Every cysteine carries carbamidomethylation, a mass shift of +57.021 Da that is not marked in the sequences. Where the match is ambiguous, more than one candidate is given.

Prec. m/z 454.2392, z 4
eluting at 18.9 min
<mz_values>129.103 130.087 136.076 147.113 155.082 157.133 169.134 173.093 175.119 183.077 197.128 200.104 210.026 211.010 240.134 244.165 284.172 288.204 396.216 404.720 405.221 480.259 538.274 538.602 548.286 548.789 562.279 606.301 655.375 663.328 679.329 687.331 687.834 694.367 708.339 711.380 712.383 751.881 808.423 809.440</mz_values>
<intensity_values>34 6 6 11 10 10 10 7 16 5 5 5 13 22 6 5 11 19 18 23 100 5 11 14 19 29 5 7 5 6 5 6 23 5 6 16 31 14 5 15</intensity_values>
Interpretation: LAQKYDHQREQELR [highly likely, 90%]
Mods: none
Molecular formula: C77H124N26O25
Theoretical neutral mass: 1812.9231 Da
Intensity explained: 14%
Matched peaks: 288.204 -> y2 | 548.286 -> y8^2 | 175.119 -> y1 | 157.133 -> a2 | 136.076 -> immonium Y | 687.331 -> y10^2 | 562.279 -> b9-NH3^2

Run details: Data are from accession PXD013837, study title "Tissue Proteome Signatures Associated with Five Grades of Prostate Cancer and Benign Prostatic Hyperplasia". Sample species: Homo sapiens. Sample conditions: material: prostate tissue; clinical group: benign prostatic hyperplasia. Protein digestion was performed with trypsin. Spectra were recorded on Q Exactive using HCD fragmentation.